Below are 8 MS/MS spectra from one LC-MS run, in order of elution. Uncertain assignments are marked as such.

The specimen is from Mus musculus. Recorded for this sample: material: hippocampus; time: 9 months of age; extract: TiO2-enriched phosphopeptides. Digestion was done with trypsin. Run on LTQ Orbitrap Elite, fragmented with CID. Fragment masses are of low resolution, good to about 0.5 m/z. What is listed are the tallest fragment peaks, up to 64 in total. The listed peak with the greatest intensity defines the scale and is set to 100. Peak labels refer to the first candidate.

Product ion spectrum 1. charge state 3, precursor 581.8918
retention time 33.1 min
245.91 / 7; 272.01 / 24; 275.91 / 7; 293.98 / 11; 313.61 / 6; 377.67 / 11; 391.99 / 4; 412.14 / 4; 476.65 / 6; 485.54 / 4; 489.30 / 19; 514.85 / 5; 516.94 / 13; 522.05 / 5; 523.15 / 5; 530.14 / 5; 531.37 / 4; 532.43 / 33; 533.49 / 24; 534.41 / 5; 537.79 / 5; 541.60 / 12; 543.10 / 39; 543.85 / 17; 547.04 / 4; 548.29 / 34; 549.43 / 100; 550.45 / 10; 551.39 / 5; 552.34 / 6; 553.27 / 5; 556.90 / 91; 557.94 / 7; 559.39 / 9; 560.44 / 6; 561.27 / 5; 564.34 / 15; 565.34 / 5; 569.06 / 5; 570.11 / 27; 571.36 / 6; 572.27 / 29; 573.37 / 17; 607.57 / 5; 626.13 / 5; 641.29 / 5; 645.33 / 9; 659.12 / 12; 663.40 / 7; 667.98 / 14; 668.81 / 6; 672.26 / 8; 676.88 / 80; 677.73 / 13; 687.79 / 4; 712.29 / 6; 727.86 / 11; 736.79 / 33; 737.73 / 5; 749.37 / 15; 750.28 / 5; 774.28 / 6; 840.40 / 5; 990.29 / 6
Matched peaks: p-H3PO4+++ 549.43; y11++ 676.88; b9++ 543.10; b12++ 736.79; y2 272.01; y5 659.12; b6++ 377.67; b12-H2O++ 727.86; b3-H3PO4 293.98; b11++ 672.26; y6 774.28; y8 990.29; b5 626.13; b10++ 607.57; y4 530.14; b12-H3PO4++ 687.79; b3 391.99
Best hit: HSS(ph)PHQSEDEEEPR (0.70); or HS(ph)SPHQSEDEEEPR (0.30)
The doubt is over which residue is modified.
Species: Mus musculus

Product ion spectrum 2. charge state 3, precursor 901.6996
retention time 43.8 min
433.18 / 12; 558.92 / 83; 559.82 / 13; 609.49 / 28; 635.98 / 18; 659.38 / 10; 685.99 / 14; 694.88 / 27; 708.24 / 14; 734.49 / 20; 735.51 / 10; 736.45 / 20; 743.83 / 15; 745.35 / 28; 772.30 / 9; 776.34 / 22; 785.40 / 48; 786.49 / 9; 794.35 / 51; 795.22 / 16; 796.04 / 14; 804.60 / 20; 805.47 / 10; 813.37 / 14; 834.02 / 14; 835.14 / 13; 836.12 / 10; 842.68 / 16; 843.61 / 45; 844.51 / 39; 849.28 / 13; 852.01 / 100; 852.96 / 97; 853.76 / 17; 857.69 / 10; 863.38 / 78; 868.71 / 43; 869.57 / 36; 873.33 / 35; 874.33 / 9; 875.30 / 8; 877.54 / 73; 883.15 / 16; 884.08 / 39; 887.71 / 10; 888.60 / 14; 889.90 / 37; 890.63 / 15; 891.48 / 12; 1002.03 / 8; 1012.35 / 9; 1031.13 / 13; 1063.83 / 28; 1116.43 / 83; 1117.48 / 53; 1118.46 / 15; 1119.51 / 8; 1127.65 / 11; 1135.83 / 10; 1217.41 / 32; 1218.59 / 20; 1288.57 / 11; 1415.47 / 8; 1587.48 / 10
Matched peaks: y9 1116.43; y9++ 558.92; y9 isotope 1117.48; b16++ 794.35; b16-H2O++ 785.40; p-H3PO4+++ 868.71; y10 1217.41; b16-H3PO4++ 745.35; y10++ 609.49; b15-H3PO4++ 694.88; y6 776.34; y10 isotope 1218.59; b17++ 842.68; b15++ 743.83; b14++ 708.24; y23+++ 849.28; y3 433.18; y11 1288.57; b14-H3PO4++ 659.38; b16 1587.48; b22++ 1135.83; b14 1415.47
Best hit: SADAGS(ph)QKDSDDSAATPQDETIEER (0.35); or S(ph)ADAGSQKDSDDSAATPQDETIEER (0.35); or SADAGSQKDS(ph)DDSAATPQDETIEER (0.10); or SADAGSQKDSDDS(ph)AATPQDETIEER (0.10)
The doubt is over which residue is modified.
Species: Mus musculus

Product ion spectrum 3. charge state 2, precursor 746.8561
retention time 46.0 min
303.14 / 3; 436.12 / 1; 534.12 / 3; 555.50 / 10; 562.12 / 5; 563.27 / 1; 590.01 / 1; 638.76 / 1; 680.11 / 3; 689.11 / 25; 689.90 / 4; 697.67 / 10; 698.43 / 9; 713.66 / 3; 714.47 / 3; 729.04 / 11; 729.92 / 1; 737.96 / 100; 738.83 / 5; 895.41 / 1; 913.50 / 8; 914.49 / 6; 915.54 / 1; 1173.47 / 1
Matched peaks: p-H2O++ 737.96; y6 729.04; y10++ 555.50; p-H3PO4++ 697.67; y8 913.50; y8 isotope 914.49; b5-H2O 562.12; y2 303.14; b5-H2O isotope 563.27; y6 isotope 729.92
Best hit: ESS(ph)PVPSPTLDRK (0.90)
Error: +0.4 ppm; Species: Mus musculus

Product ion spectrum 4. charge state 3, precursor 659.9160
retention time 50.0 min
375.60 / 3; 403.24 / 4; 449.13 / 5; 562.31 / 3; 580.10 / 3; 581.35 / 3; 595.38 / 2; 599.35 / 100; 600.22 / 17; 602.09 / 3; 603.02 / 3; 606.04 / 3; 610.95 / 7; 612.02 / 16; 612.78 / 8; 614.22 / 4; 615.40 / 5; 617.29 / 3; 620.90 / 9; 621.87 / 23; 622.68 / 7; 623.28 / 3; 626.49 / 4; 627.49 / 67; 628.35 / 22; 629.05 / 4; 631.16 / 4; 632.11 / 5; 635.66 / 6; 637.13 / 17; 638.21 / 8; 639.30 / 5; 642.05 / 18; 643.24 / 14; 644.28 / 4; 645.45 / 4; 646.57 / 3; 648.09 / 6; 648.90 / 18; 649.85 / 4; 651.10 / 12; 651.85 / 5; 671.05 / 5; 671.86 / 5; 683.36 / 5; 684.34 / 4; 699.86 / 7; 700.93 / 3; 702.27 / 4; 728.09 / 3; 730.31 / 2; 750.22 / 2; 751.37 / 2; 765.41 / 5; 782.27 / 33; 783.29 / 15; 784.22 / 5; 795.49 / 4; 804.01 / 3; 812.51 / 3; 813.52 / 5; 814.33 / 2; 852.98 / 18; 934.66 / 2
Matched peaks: p-H3PO4+++ 627.49; y15++ 852.98; y5 637.13; b14-H3PO4++ 651.10; y5 isotope 638.21; y3 449.13; b4 403.24
Best hit: SGEEEDSGS(ph)AAQLGMC(cam)NR (0.55); or SGEEEDS(ph)GSAAQLGMC(cam)NR (0.25); or S(ph)GEEEDSGSAAQLGMC(cam)NR (0.10)
The doubt is over which residue is modified.
Species: Mus musculus

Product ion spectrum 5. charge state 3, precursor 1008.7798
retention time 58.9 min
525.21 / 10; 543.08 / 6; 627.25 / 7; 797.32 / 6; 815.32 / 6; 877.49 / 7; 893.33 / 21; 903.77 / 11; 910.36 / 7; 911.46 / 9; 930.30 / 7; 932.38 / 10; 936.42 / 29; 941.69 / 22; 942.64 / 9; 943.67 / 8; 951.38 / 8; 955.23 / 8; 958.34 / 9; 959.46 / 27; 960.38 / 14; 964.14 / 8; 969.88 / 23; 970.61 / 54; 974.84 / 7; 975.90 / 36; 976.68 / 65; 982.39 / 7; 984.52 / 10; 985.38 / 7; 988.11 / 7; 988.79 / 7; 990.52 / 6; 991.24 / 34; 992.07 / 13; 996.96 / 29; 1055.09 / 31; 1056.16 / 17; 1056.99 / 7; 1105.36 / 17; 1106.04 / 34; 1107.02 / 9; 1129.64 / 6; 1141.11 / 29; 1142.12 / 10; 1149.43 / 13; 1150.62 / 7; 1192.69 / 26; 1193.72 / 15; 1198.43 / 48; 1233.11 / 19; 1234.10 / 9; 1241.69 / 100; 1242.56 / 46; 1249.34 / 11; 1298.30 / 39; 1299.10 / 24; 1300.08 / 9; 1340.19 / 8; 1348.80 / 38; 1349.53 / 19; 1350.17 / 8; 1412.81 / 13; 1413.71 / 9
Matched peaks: y24++ 1241.69; y23++ 1198.43; y25++ 1298.30; y26++ 1348.80; p-H3PO4+++ 975.90; y18++ 991.24; y20++ 1055.09; y22++ or b24-H2O++ 1141.11; y24-H3PO4++ 1192.69; y17++ 941.69; y7 893.33; y12 1349.53; y21++ 1105.36; y28++ 1412.81; y25-H3PO4++ 1249.34; b6-H2O 525.21; y8-H2O or y17-H2O++ 932.38; y5 627.25; b6 543.08; b9 815.32; b9-H2O 797.32
Best hit: AEGATLSNATGAVESTSQAGDRGS(ph)VSSYDR (0.70); or AEGATLSNATGAVESTSQAGDRGSVS(ph)SYDR (0.15); or AEGATLSNATGAVESTSQAGDRGSVSS(ph)YDR (0.10)
The doubt is over which residue is modified.
Species: Mus musculus

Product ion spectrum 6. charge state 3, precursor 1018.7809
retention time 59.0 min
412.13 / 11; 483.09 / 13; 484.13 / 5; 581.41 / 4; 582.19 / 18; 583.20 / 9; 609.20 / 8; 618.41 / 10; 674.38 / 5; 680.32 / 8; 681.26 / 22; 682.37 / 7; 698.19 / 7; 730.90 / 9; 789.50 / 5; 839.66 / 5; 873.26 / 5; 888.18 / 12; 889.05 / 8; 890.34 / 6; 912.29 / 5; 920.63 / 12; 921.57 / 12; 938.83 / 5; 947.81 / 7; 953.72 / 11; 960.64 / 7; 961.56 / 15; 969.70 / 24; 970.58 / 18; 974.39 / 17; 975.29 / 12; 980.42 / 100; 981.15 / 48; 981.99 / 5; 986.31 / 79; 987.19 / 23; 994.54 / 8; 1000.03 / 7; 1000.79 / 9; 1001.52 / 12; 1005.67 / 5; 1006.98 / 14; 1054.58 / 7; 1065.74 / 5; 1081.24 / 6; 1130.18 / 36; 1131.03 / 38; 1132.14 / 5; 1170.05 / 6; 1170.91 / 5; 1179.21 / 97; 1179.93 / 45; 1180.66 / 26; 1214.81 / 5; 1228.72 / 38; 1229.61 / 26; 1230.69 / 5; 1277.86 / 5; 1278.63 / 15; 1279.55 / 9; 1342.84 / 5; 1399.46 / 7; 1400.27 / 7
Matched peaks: y22++ 1179.21; p-H3PO4+++ 986.31; y23-H3PO4++ 1179.93; y23++ 1228.72; y22-H3PO4++ or y21++ 1130.18; b7-NH3 681.26; b6-NH3 582.19; y18++ 974.39; b5-NH3 483.09; y16++ 888.18; b4-NH3 412.13; y10++ 618.41; y13++ 730.90; y5 609.20; b7-H2O 680.32; b7-NH3 isotope 682.37; b7 698.19; y27++ 1399.46; y22-H2O++ 1170.05; y16-H3PO4++ 839.66; y8-H3PO4 912.29; b5-NH3 isotope 484.13; b6-H2O 581.41
Best hit: QENGAVVPLQAGDGEEGPAPQPHS(ph)PPS(ph)TK (0.60); or QENGAVVPLQAGDGEEGPAPQPHS(ph)PPST(ph)K (0.30)
The doubt is over which residue is modified.
Species: Mus musculus

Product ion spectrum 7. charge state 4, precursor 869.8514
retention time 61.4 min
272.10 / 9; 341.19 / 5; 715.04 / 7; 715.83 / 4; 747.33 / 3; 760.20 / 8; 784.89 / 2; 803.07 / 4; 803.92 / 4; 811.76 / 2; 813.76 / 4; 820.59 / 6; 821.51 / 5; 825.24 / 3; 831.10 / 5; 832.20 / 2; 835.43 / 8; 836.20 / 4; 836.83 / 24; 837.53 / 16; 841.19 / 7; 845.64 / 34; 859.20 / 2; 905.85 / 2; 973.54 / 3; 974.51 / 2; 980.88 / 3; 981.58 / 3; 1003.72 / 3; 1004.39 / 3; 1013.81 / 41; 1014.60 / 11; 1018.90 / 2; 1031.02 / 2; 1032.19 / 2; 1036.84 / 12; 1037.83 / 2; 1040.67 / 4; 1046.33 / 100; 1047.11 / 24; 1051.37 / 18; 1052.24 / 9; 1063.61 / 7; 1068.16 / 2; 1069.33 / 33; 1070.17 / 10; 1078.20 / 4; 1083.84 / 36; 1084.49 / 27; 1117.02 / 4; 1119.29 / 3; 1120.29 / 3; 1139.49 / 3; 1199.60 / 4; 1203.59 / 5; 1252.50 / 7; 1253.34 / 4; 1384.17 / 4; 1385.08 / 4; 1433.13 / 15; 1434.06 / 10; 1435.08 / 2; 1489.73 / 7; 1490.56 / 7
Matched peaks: y26+++ 1046.33; y25+++ 1013.81; y27+++ 1083.84; p-H3PO4++++ 845.64; b27+++ 1069.33; y27-H3PO4+++ 1051.37; b27-H3PO4+++ 1036.84; y2 272.10; y20++ 1252.50; b3 341.19; y20-H3PO4++ 1203.59; b11 1199.60; y18++ 1139.49; b9 973.54; b9 isotope 974.51
Best hit: VQIPVSHPDPEPVS(ph)DNEDDS(ph)YDEEVHDPR (0.55); or VQIPVSHPDPEPVS(ph)DNEDDSY(ph)DEEVHDPR (0.20); or VQIPVSHPDPEPVSDNEDDS(ph)Y(ph)DEEVHDPR (0.10)
The doubt is over which residue is modified.
Species: Mus musculus

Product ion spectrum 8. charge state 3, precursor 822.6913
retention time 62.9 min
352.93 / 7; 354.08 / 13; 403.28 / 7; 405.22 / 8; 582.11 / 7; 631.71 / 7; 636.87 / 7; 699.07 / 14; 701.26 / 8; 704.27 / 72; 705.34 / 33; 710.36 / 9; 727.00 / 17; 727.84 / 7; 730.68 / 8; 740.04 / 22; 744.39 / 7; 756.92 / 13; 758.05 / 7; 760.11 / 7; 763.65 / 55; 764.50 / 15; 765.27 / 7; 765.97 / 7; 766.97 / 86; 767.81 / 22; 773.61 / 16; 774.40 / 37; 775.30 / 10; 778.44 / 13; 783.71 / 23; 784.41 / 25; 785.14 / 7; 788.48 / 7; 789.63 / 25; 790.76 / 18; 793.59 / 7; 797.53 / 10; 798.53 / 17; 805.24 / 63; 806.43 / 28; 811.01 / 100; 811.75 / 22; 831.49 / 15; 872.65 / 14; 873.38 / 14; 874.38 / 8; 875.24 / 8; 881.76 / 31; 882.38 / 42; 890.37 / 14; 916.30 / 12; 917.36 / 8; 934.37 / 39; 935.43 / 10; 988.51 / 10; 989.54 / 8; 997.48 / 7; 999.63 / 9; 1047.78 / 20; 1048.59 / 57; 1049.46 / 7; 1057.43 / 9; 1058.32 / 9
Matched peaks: b14++ 766.97; y6 704.27; y7 805.24; y8 934.37; b7 774.40; y6 isotope 705.34; b16++ or b17-H3PO4++ 881.76; y7 isotope 806.43; y13++ 740.04; b15++ 831.49; b9-H3PO4 890.37; b3 354.08; y8-H2O 916.30; y8 isotope 935.43; b9 988.51; b7 isotope 775.30; b13++ 710.36; y19++ 1057.43; b13-H2O++ 701.26; b8 875.24; y3 405.22; y11++ 631.71; y7++ 403.28
Best hit: GDT(ph)PPPETITDTNLETPSDTER (0.75); or GDTPPPET(ph)ITDTNLETPSDTER (0.10)
The doubt is over which residue is modified.
Species: Mus musculus